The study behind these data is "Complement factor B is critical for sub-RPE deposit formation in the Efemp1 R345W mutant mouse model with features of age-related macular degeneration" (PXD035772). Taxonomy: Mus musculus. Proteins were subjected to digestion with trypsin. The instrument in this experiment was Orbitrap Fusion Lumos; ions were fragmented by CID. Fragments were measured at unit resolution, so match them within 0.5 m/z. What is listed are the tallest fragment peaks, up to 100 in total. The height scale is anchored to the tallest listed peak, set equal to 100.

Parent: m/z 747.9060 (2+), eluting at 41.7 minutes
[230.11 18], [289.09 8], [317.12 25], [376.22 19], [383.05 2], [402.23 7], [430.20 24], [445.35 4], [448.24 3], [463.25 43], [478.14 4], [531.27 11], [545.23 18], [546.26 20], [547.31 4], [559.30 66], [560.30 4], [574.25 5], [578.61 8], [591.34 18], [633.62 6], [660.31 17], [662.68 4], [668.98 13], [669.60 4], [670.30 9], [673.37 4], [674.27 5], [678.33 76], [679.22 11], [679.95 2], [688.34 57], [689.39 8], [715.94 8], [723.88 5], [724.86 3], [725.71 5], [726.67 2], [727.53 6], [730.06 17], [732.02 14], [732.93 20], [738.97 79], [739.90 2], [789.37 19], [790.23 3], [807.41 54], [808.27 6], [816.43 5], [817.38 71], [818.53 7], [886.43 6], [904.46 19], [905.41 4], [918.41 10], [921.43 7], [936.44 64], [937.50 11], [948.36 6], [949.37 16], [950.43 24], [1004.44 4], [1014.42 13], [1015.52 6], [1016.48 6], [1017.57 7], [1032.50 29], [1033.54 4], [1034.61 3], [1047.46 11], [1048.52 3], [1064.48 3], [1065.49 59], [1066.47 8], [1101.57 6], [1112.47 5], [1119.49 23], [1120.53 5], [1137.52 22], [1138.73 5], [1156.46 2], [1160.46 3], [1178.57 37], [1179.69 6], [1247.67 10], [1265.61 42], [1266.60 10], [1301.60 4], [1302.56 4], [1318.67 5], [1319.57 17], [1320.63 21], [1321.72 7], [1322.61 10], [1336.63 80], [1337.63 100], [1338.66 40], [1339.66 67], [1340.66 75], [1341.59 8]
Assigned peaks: 376.22 y1 +K(tmt) | 463.25 y2 +S | 591.34 y3 +Q | 678.33 y4 +S | 807.41 y5 +E | 936.44 y6 +E | 1065.49 y7 +E | 1178.57 y8 +L | 317.12 b1 +(tmt)-S | 430.20 b2 +L | 559.30 b3 +E | 688.34 b4 +E | 817.38 b5 +E | 904.46 b6 +S | 1032.50 b7 +Q | 1119.49 b8 +S | 445.35 y2-H2O | 574.25 y3-NH3 | 918.41 y6-H2O | 1047.46 y7-H2O | 1160.46 y8-H2O | 670.30 b4-H2O | 886.43 b6-H2O | 1014.42 b7-H2O | 1101.57 b8-H2O | 289.09 a1 | 402.23 a2 | 531.27 a3 | 1004.44 a7 | 660.31 y4-H2O or a4 | 789.37 y5-H2O or a5 | 738.97 prec-H2O²⁺ | 560.30 b3 isotope | 679.22 y4 isotope | 689.39 b4 isotope | 808.27 y5 isotope | 818.53 b5 isotope | 905.41 b6 isotope | 937.50 y6 isotope | 1033.54 b7 isotope | 1066.47 y7 isotope | 1120.53 b8 isotope | 1179.69 y8 isotope
ID: (tmt)-SLEEESQSK(tmt) (99%)
Mods: a TMT 6/10/11-plex tag on the N-terminus and a TMT 6/10/11-plex tag on K9
Calculated monoisotopic mass: 1493.7979 Da
Precursor mass error: -0.3 ppm
Protein match: Periplakin (Ppl, Q9R269)
Position in protein: 1521-1529
Order not shown by the fragments: none